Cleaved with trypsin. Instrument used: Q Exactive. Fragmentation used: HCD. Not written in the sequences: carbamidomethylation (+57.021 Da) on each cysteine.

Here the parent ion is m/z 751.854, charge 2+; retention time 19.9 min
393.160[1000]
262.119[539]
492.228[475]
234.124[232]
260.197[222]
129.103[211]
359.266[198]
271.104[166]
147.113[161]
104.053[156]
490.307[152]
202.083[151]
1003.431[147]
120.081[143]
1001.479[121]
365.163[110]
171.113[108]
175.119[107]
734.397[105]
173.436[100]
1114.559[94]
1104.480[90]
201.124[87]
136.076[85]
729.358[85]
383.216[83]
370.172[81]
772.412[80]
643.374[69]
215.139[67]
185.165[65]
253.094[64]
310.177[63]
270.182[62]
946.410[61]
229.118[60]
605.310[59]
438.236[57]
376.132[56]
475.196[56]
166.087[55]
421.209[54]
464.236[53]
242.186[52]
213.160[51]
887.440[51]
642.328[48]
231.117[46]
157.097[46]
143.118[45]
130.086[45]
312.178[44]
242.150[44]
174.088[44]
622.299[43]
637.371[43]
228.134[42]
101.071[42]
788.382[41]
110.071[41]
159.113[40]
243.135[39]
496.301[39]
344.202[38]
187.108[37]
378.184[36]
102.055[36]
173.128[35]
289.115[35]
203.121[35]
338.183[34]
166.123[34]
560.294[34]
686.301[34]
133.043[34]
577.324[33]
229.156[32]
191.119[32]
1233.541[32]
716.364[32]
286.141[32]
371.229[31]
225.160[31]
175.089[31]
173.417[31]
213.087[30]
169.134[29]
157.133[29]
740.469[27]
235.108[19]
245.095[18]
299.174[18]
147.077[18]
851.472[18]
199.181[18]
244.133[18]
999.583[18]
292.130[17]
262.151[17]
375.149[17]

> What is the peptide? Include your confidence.
LGVETGGCSGFQYK 99%

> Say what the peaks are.
Q immonium = 101.071 | E immonium = 102.055 | F immonium = 120.081 | y1-H2O = 129.103 | y1-NH3 = 130.086 | C(cam) immonium = 133.043 | Y immonium = 136.076 | a2 = 143.118 | y1 = 147.113 | b2 = 171.113 | a3 = 242.186 | b3 = 270.182 | y2 = 310.177 | y3-NH3 = 421.209 | y3 = 438.236 | y5 = 642.328 | y13-H2O++ = 686.301 | y6 = 729.358 | y8 = 946.410 | y9 = 1003.431 | y10 = 1104.480

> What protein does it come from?
Iron-sulfur assembly protein IscA-like 2, mitochondrial (At5g03905, Q8LCY2), residues 76 to 89 (not unique: other genes encoding it, 1).